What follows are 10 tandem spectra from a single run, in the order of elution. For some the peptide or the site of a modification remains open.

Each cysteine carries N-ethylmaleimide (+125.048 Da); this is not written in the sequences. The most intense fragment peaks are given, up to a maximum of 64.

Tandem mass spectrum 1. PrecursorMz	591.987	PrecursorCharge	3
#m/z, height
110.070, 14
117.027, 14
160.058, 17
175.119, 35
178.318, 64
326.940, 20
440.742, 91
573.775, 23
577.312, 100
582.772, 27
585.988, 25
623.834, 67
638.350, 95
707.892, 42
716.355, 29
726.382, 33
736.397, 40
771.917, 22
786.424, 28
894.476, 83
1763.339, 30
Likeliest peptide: [Acetyl]-ATQRPQRPAPTPQQR [fairly high]
Bond coverage: 6 of 14
Observed mass: 1772.939 Da
Fragment annotation: y1 = 175.119 | y6 = 726.382 | y8 = 894.476 | y11++ = 638.350 | b7++ = 440.742 | b11++ = 623.834 | b13++ = 736.397 | y12-NH3++ = 707.892 | y13-NH3++ = 771.917 | prec-H2O+++ = 585.988

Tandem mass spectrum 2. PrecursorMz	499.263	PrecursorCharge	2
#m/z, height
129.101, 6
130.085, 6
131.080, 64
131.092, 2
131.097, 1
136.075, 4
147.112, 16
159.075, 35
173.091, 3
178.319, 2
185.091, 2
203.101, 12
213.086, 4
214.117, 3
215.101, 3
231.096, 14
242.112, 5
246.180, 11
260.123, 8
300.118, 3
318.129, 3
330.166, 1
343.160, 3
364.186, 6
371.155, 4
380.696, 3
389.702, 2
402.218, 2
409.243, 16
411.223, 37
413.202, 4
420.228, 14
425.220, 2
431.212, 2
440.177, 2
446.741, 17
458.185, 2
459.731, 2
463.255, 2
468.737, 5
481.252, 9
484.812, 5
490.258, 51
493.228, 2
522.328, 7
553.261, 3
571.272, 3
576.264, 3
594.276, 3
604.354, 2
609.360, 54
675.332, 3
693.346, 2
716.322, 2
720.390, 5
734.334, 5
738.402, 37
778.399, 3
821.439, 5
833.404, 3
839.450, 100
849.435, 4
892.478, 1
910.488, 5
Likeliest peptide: SATESIYVK [high]
Bond coverage: 8 of 8
Observed mass: 996.511 Da
Fragment annotation: y1 = 147.112 | y2 = 246.180 | y3 = 409.243 | y4 = 522.328 | y5 = 609.360 | y6 = 738.402 | y7 = 839.450 | y7++ = 420.228 | y8 = 910.488 | b2 = 159.075 | b3 = 260.123 | y1-H2O = 129.101 | y1-NH3 = 130.085 | y6-H2O = 720.390 | y7-H2O = 821.439 | y7-H2O++ = 411.223 | y8-H2O = 892.478 | y8-H2O++ = 446.741 | b3-H2O = 242.112 | b4-H2O = 371.155 | b5-H2O = 458.185 | b6-H2O = 571.272 | b7-H2O = 734.334 | b8-H2O = 833.404 | a2 = 131.080 | prec-H2O++ = 490.258 | internal-AT = 173.091 | internal-TE-CO = 203.101 | internal-TE-H2O = 213.086 | internal-TE = 231.096 | internal-TES-H2O = 300.118 | internal-TES = 318.129 | internal-ESI = 330.166 | internal-SIY = 364.186 | internal-TESI = 431.212 | internal-SIYV = 463.255 | internal-ESIY = 493.228 | imm Y = 136.075

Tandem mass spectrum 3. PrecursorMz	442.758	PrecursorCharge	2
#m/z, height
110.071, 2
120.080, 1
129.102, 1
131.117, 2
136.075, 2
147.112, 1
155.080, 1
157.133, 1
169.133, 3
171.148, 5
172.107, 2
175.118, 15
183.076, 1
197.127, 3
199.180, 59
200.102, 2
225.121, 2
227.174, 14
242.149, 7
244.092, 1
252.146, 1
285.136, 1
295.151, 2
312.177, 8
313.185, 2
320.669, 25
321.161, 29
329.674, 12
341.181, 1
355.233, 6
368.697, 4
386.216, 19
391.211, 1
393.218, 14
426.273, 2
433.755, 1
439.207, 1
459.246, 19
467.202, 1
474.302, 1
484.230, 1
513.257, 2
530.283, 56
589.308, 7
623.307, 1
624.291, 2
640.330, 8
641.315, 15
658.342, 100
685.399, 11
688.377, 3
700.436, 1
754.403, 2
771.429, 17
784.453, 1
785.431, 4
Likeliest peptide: LLQAFHR [high]
Bond coverage: 6 of 6
Observed mass: 883.501 Da
Fragment annotation: y1 = 175.118 | y2 = 312.177 | y3 = 459.246 | y4 = 530.283 | y5 = 658.342 | y5++ = 329.674 | y6 = 771.429 | y6++ = 386.216 | b2 = 227.174 | b3 = 355.233 | b4 = 426.273 | y2-NH3 = 295.151 | y4-NH3 = 513.257 | y5-NH3 = 641.315 | y5-NH3++ = 321.161 | y6-NH3 = 754.403 | a2 = 199.180 | prec-H2O++ = 433.755 | internal-QA-CO = 172.107 | internal-QA = 200.102 | internal-LQ = 242.149 | internal-FH = 285.136 | internal-LQA = 313.185 | internal-QAFH = 484.230 | imm H = 110.071 | imm F = 120.080

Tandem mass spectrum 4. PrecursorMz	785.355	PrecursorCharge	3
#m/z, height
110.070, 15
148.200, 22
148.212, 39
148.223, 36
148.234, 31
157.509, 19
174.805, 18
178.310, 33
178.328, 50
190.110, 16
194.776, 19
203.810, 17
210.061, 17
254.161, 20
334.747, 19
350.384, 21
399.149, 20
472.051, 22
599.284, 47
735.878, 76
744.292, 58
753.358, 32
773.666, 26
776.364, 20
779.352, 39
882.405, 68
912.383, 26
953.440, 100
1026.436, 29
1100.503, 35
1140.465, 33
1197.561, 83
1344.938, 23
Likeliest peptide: QPHPADDPANNPFAEGGHETPR [fairly high]
Bond coverage: 5 of 21
Observed mass: 2353.043 Da
Fragment annotation: y7 = 753.358 | y8 = 882.405 | y9 = 953.440 | y10 = 1100.503 | y11 = 1197.561 | y11++ = 599.284 | y2-H2O = 254.161 | b7-NH3 = 744.292 | b11-NH3 = 1140.465 | prec-H2O+++ = 779.352 | internal-PADD = 399.149 | imm H = 110.070

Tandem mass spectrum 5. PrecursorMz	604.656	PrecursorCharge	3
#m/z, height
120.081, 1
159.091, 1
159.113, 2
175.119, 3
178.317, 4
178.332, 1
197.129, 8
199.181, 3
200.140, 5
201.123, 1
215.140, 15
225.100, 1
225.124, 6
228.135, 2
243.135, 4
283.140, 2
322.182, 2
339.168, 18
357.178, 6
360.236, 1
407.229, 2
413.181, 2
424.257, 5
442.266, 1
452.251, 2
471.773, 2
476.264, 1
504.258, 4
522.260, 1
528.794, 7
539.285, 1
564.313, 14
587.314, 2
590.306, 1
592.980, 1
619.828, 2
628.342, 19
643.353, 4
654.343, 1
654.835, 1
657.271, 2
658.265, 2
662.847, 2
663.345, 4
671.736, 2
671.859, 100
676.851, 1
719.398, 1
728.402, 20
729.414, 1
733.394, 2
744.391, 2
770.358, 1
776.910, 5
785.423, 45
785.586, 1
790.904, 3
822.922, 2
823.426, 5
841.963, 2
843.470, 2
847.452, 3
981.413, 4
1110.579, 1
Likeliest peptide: ELNISQANRPVNMVAR [high]
Bond coverage: 11 of 15
Observed mass: 1810.946 Da
Fragment annotation: y1 = 175.119 | y4 = 476.264 | y5 = 590.306 | y8++ = 471.773 | y9++ = 528.794 | y10++ = 564.313 | y11++ = 628.342 | y12++ = 671.859 | y13++ = 728.402 | y14++ = 785.423 | y15++ = 841.963 | b2 = 243.135 | b3 = 357.178 | y10-NH3 = 1110.579 | y11-NH3++ = 619.828 | y12-H2O++ = 662.847 | y12-NH3++ = 663.345 | y13-H2O++ = 719.398 | y14-NH3++ = 776.910 | b2-H2O = 225.124 | b3-H2O = 339.168 | b4-H2O = 452.251 | b5-H2O = 539.285 | a2 = 215.140 | internal-PV = 197.129 | internal-LN-CO = 200.140 | internal-IS = 201.123 | internal-LN = 228.135

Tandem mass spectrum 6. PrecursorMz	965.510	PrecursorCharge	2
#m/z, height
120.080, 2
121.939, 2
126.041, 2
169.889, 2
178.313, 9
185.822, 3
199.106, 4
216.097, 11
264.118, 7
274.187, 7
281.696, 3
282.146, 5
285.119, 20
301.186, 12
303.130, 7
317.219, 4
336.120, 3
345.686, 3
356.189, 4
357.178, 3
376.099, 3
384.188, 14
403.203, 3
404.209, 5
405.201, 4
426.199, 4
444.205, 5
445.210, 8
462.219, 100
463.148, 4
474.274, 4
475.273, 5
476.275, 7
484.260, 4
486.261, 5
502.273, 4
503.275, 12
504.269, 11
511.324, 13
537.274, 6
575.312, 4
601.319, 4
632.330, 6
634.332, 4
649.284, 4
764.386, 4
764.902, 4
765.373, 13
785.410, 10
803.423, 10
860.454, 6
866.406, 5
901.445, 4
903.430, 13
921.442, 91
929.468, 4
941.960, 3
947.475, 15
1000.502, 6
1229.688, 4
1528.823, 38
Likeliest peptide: SQSVPTTSATSVSSVPLPGK [fairly high]
Bond coverage: 6 of 19
Observed mass: 1929.005 Da
Fragment annotation: y3 = 301.186 | y5 = 511.324 | y13 = 1229.688 | y16 = 1528.823 | y16++ = 764.902 | b2 = 216.097 | b3 = 303.130 | b3-H2O = 285.119 | b4-H2O = 384.188

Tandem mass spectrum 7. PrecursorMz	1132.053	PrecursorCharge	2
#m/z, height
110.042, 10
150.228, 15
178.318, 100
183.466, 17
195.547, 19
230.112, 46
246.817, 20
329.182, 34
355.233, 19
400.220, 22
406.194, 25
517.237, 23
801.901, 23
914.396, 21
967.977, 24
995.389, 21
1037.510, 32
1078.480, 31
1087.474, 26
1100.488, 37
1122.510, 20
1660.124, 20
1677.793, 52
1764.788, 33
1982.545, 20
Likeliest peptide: TQVAVSPNSNEVHIYAFDGSK [fairly high]
Bond coverage: 6 of 20
Observed mass: 2262.091 Da
Fragment annotation: y4 = 406.194 | y9 = 1037.510 | y15 = 1677.793 | y18++ = 967.977 | b2 = 230.112 | b3 = 329.182 | b4 = 400.220

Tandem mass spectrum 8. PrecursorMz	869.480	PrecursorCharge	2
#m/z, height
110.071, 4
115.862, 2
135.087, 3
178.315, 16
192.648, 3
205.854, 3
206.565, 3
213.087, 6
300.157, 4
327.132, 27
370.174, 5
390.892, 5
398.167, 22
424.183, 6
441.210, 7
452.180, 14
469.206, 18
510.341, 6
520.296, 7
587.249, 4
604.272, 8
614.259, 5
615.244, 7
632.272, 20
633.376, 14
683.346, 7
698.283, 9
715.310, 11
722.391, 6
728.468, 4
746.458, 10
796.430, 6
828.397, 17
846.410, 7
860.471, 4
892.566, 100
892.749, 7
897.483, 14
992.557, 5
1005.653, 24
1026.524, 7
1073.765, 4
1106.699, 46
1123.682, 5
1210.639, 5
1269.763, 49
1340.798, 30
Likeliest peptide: AYYANITAQLLDILR [low]
Observed mass: 1736.945 Da
Fragment annotation: y11 = 1269.763 | y12 = 1340.798 | b3 = 398.167 | b4 = 469.206 | a3 = 370.174 | a4 = 441.210 | prec-H2O++ = 860.471

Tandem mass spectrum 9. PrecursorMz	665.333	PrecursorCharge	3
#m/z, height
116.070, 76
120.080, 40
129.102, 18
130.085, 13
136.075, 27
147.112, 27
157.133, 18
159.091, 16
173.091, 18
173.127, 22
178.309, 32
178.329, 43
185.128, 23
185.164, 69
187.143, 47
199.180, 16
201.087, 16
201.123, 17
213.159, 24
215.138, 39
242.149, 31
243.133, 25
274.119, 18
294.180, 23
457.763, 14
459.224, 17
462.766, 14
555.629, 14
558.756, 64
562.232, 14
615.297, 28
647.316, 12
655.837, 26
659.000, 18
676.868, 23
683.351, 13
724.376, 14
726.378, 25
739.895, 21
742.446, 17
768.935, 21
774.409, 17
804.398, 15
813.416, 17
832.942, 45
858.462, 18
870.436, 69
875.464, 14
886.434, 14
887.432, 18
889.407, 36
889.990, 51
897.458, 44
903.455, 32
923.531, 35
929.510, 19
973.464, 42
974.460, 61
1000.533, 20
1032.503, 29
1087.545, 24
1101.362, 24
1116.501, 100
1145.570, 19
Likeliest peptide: AEEWIDHLAAGFTHLQR [fairly high]
Bond coverage: 7 of 16
Observed mass: 1992.977 Da
Fragment annotation: y7 = 858.462 | y8 = 929.510 | y9 = 1000.533 | y12++ = 683.351 | y13++ = 739.895 | y14++ = 832.942 | y14+++ = 555.629 | y15++ = 897.458 | b2 = 201.087 | a2 = 173.091 | imm F = 120.080 | imm W = 159.091

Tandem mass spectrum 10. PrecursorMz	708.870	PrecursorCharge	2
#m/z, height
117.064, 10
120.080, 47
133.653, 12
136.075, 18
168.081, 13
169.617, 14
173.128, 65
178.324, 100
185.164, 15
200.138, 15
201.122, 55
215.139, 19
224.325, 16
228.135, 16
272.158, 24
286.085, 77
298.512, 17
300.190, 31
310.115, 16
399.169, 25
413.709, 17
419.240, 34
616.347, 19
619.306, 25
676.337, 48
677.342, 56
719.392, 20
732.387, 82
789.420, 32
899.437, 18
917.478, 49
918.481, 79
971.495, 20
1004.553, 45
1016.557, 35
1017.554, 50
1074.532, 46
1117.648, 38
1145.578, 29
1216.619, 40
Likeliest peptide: SLAADNILDDLTR [fairly high]
Bond coverage: 5 of 12
Observed mass: 1415.725 Da
Fragment annotation: y5 = 619.306 | y6 = 732.387 | y9 = 1074.532 | y10 = 1145.578 | y11 = 1216.619 | b2 = 201.122 | b3 = 272.158 | a2 = 173.128

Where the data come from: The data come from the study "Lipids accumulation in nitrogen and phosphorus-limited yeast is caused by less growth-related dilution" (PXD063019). Species in the dataset: Yarrowia lipolytica and Rhodotorula toruloides. The sample: strain: IFO0880; material: cells; method: label-free data-dependent acquisition, Orbitrap Fusion Lumos. Proteolytic enzyme: trypsin. Spectra were acquired by HCD fragmentation.